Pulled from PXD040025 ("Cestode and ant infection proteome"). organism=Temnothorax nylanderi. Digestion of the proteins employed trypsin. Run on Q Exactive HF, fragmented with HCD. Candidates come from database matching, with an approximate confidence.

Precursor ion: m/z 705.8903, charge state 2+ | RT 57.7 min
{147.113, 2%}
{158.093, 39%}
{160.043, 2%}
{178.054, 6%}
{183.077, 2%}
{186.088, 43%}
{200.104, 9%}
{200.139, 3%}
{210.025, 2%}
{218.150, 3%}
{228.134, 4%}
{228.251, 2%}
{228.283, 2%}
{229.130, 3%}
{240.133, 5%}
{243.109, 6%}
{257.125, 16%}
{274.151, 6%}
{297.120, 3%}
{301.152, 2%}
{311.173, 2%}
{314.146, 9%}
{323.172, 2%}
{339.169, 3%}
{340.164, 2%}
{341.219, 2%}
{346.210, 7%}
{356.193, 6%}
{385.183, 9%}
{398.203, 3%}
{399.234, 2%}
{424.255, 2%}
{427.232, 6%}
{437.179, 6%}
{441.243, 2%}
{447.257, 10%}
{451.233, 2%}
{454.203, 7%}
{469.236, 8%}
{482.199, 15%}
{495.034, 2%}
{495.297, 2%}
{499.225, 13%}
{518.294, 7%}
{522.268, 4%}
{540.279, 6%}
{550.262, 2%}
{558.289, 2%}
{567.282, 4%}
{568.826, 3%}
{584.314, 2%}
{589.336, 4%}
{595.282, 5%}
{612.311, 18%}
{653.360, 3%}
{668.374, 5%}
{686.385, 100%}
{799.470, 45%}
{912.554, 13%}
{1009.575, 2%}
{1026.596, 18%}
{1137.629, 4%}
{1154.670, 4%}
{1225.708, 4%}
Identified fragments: y(1) +K at 147.113, y(2) +A at 218.150, y(4) +GA at 346.210, y(5) +T at 447.257, y(6) +A at 518.294, y(7) +A at 589.336, y(8) +P at 686.385, y(9) +I at 799.470, y(10) +I at 912.554, y(11) +N at 1026.596, b(2) +[+57.0215]-GA at 186.088, b(3) +A at 257.125, b(4) +Q at 385.183, b(5) +N at 499.225, b(6) +I at 612.311, y(2)-H2O at 200.139, y(8)-H2O at 668.374, y(11)-NH3 at 1009.575, y(12)-NH3 at 1137.629, y(12)-H2O++ at 568.826, b(5)-NH3 at 482.199, b(6)-NH3 at 595.282, a(2) at 158.093, a(3) at 229.130, a(6) at 584.314, AQ internal at 200.104, NI internal at 228.134, PAA internal at 240.133, QN internal at 243.109, AATG internal at 301.152, AQN internal at 314.146, NII internal at 341.219, QNI internal at 356.193, PAATG internal at 398.203, AQNI internal at 427.232
Best match: [+57.0215]-GAAQNIIPAATGAAK, 75%